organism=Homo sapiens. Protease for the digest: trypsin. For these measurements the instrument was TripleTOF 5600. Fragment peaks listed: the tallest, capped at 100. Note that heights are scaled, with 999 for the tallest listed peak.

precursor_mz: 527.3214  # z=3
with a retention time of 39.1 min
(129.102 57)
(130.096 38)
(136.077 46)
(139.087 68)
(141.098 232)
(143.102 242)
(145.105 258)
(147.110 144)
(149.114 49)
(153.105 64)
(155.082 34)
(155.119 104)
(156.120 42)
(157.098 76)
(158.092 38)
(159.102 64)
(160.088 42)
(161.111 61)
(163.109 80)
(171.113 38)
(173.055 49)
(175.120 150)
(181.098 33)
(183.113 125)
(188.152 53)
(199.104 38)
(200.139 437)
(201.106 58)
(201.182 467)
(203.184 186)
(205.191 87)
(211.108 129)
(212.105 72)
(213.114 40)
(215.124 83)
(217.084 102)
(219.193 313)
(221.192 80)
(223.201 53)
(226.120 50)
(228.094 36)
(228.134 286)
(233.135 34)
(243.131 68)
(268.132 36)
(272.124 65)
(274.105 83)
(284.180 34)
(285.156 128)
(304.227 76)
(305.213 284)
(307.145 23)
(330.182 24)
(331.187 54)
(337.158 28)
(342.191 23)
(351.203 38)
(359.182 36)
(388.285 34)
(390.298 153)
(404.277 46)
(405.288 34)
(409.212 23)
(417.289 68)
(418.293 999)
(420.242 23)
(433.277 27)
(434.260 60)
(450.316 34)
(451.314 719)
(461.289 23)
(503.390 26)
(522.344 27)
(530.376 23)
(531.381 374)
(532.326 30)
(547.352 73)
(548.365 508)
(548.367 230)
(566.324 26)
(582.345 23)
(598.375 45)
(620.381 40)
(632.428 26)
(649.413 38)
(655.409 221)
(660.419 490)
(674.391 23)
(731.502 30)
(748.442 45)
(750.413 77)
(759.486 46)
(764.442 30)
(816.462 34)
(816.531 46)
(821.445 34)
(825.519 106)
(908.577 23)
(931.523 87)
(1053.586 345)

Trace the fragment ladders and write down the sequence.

The precursor at m/z 527.3214 with charge 3+ has a neutral mass of 1578.942 Da.

y series | from C-terminus | start H2O + H+ (19.018):
y1 451.314: +432.296 = K(+304.21)
y2 548.367: +97.053 = P
y3 649.413: +101.046 = T
y4 764.442: +115.029 = D
From the final y ion to the whole peptide (MH+): 815.51 = a gap of unknown composition

b ladder, read from the N-terminal end, beginning with a proton (1.007):
b1 418.293: +417.286 = L/I with the terminal +304.21
b2 531.381: +113.088 = L/I
b3 660.419: +129.038 = E
b4 759.486: +99.067 = V

Between the cleavages of b 759.486 and y 764.442, by the precursor mass: 57.03 = G

We match the spectrum to [iTRAQ8plex]-IIEVGDTPK[iTRAQ8plex], calculated mass 1578.944 Da. The mass differences alone cannot distinguish L from I.

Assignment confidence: near certain
Marked peaks: 272.124 = int VGD, 305.213 = whole tag, 390.298 = a1, 418.293 = b1, 451.314 = y1, 531.381 = b2, 548.367 = y2, 632.428 = a3, 649.413 = y3, 660.419 = b3, 759.486 = b4, 764.442 = y4